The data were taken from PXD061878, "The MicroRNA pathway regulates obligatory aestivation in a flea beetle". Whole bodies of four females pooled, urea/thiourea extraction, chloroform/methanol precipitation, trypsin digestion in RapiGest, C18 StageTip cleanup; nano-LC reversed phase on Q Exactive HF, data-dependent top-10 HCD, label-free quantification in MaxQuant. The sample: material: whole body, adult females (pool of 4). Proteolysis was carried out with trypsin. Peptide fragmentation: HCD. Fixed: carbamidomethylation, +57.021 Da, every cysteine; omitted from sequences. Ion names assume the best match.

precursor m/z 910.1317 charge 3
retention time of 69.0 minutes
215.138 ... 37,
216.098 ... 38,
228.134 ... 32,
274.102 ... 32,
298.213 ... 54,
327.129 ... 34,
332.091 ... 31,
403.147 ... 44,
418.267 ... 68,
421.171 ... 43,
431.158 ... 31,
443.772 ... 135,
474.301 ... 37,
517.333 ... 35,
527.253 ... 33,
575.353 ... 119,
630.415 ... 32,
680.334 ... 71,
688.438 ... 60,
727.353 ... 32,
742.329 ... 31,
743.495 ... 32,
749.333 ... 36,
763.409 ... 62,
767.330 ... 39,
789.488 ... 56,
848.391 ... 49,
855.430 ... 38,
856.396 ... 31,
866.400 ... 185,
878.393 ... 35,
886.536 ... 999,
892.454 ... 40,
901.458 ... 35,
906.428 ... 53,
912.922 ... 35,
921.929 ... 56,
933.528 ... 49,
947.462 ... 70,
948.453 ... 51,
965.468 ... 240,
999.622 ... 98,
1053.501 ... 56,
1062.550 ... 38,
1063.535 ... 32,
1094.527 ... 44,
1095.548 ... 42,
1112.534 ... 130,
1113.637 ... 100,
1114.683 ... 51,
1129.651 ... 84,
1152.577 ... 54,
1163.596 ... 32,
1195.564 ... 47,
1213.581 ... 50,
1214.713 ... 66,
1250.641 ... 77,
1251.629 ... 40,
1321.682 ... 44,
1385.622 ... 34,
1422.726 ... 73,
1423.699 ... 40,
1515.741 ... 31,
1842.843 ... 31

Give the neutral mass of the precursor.
That works out to 2727.373 Da: (m/z − 1.00728) × 3.

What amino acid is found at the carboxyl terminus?
R = arginine.

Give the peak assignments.
- y4+, 474.301
- y5+ +T, 575.353
- y6+ +I, 688.438
- y7+ +T, 789.488
- y8+ +P, 886.536
- y8++, 443.772
- y9+ +L, 999.622
- y11+ +TN, 1214.713
- b7+, 767.330
- b8+ +V, 866.400
- b9+ +V, 965.468
- b10+ +F, 1112.534
- b11+ +T, 1213.581
- b13+ +GD, 1385.622
- b17+, 1842.843
- b17++, 921.929
- b7-H2O+, 749.333
- b8-H2O+, 848.391
- b9-H2O+, 947.462
- b9-NH3+, 948.453
- b10-H2O+, 1094.527
- b11-H2O+, 1195.564
- b16-H2O++, 856.396
- b17-H2O++, 912.922
- a2+, 215.138
- internal TN, 216.098
- internal NL, 228.134
- internal TGD, 274.102
- internal TGDE, 403.147
- internal FTGD, 421.171

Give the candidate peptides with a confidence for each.
#1 ELTGHDNVVFTGDETNLPTITSLVR: 0.99

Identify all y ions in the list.
y4, y5, y6, y7, y8, y9 and y11.

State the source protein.
Major facilitator superfamily (MFS) profile domain-containing protein (PSYICH_LOCUS10230, A0A9P0D1N8), residues 470 to 494.

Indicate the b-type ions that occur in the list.
b7, b8, b9, b10, b11, b13 and b17.